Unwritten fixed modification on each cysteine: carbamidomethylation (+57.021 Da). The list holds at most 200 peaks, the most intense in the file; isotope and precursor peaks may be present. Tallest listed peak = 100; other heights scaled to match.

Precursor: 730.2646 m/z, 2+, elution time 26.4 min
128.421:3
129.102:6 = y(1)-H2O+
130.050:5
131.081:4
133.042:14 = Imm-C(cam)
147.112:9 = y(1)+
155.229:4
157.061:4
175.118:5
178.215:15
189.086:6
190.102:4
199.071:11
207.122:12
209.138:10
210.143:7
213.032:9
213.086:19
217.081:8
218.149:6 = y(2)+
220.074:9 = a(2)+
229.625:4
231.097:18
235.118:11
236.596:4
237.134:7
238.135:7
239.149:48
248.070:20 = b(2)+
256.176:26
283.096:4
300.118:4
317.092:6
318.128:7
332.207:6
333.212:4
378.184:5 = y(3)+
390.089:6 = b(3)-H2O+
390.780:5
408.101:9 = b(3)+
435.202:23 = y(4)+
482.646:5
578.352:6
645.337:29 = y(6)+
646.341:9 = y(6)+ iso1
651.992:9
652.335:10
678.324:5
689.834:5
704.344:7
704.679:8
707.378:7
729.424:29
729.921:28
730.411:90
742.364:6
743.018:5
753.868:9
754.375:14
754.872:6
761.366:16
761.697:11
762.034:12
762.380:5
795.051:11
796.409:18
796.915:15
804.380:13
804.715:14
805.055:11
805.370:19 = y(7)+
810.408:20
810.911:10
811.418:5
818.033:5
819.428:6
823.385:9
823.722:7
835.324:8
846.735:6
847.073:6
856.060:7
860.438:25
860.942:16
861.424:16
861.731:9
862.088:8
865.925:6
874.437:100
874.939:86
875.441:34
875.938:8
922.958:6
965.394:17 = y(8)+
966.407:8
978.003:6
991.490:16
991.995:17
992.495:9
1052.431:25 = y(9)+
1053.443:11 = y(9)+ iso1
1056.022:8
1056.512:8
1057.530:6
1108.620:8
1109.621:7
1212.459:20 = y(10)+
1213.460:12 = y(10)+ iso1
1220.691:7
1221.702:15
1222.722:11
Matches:
* SCCSCCPLGCAK	0.99
PTMs: only the fixed ones
Chemical formula: C53H90N18O20S5
Calculated mass: 1458.5182 Da
Precursor error: -2.5 ppm
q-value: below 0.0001
Observed mass: 1458.515 Da
Residues whose order the peaks leave open: S1-C2, P7-L8

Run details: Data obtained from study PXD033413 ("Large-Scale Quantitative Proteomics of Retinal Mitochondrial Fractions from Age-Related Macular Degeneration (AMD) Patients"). In terms of species, the sample is from Homo sapiens. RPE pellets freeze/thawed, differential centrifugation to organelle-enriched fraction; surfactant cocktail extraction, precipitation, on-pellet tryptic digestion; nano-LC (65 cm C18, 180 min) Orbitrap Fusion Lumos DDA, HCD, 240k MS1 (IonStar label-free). Digestion enzyme: trypsin. Acquisition was done on Orbitrap Fusion Lumos.